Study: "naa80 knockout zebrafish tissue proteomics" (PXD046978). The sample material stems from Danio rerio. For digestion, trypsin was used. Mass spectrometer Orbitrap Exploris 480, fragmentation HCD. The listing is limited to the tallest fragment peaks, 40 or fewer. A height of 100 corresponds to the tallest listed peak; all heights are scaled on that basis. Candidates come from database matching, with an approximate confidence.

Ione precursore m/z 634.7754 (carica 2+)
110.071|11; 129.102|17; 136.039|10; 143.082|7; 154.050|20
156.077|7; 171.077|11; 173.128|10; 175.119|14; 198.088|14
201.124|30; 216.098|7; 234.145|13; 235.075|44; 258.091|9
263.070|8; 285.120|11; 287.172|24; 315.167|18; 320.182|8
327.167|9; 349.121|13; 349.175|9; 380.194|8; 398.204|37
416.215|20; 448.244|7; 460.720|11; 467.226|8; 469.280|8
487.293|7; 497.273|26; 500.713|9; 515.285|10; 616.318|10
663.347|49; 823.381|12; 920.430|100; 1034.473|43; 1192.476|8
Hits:
1. SM(+15.99)NPC(+57.02)PVYER (very high)
Mods: oxidation on M2 and carbamidomethylation on C5 | Chemical formula: C52H81N15O18S2 | Share of listed intensity explained: 47% | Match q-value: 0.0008 | Measured neutral mass: 1267.536 Da | Stretches of unproven order: S1-M2, P6-V7, Y8-E9
Peak labels:
ion	m/z
b2-CH4SO	171.077
y1	175.119
b2	235.075
int PC(+57.02)	258.091
b3-CH4SO	285.120
b3	349.121
y7^2	460.720
y3	467.226
y5	663.347
y6	823.381
y7	920.430
y8	1034.473